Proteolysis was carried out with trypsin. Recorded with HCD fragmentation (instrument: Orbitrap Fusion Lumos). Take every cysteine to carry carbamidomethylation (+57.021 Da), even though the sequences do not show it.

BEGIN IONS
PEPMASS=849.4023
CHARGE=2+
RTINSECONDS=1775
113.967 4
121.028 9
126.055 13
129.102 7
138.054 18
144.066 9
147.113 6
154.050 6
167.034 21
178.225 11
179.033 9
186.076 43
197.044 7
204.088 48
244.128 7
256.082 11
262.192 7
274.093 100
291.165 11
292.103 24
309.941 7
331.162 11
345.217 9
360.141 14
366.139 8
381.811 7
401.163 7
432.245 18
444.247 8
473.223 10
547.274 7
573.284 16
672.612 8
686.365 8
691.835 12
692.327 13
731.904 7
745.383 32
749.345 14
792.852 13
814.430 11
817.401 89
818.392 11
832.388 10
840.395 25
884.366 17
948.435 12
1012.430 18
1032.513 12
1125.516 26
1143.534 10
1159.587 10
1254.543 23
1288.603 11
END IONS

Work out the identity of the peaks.
147.113 (y1), 291.165 (y3), 884.366 (y8), 1012.430 (y9), 1125.516 (y10), 1254.543 (y11), 691.835 (y12^2+), 749.345 (y13^2+), 792.852 (y14^2+), 444.247 (b4), 573.284 (b5), 686.365 (b6), 814.430 (b7), 129.102 (y1-H2O), 817.401 (parent-CH4SO^2+), 840.395 (parent-H2O^2+), 331.162 (int(SDK))

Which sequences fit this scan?
ISDKELQEM[+15.9949]STEGSK
Chance of being right: 99%
Next best: none close

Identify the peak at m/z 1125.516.
Peak at m/z 1125.516, assigned y10: the last 10 residues (LQEMSTEGSK), charge 1+.

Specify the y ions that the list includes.
y1, y3, y8, y9, y10, y11, y12, y13 and y14.

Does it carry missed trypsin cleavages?
Number missed: 1, directly after K4.

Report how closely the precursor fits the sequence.
The error is +4.4 ppm, given a calculated m/z of 849.3985.